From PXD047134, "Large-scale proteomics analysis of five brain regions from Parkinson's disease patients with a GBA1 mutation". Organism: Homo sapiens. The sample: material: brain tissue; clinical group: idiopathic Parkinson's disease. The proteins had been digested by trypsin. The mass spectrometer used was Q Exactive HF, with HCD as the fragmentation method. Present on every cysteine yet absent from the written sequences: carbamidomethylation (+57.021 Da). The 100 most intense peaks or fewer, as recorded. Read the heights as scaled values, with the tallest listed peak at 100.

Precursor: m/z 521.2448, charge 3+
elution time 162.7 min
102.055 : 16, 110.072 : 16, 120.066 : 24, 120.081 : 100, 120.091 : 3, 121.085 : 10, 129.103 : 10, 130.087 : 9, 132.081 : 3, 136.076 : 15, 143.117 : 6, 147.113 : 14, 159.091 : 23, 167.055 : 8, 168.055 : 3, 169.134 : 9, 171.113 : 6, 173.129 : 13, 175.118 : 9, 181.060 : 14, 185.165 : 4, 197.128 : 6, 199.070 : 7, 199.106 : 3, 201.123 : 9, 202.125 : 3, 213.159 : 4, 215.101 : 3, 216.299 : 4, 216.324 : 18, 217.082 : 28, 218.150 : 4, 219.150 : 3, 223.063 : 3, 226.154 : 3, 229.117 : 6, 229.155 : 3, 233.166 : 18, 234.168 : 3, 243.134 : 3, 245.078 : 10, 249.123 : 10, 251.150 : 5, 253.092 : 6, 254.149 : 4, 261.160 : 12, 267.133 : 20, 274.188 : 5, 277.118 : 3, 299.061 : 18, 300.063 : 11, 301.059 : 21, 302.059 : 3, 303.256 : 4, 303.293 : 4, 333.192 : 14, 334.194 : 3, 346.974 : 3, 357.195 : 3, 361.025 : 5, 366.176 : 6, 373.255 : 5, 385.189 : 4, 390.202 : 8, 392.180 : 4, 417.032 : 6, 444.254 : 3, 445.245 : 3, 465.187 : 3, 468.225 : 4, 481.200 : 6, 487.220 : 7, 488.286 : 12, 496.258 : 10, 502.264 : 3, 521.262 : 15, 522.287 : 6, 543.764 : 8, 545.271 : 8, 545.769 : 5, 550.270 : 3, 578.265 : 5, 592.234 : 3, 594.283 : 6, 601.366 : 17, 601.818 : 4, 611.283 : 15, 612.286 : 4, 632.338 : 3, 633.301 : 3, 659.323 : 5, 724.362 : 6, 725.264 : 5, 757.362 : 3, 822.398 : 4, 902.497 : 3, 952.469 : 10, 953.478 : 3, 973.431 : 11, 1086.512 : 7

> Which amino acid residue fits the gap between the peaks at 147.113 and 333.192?
Peak-to-peak difference 186.079; matches tryptophan (W), residue mass 186.079.

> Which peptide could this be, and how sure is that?
1. DEDLHDILDYWK - 99%

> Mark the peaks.
imm. E (102.06), imm. H (110.07), y1-H2O (129.10), y1-NH3 (130.09), imm. Y (136.08), y1 (147.11), imm. W (159.09), a2 (217.08), b2 (245.08), y2 (333.19), y2 M+1 (334.19), internal DLH (366.18), internal LDY (392.18), y7-NH3^2+ (468.23), y3 (496.26), y8^2+ (545.27), y8^2+ M+1 (545.77), b5-H2O (592.23), y9^2+ (601.82), y4 (611.28), y4 M+1 (612.29), y10^2+ (659.32), y5 (724.36), b6 (725.26), y7 (952.47), y7 M+1 (953.48)

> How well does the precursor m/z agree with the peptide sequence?
The deviation from the calculated m/z of 521.2438 is +1.9 ppm.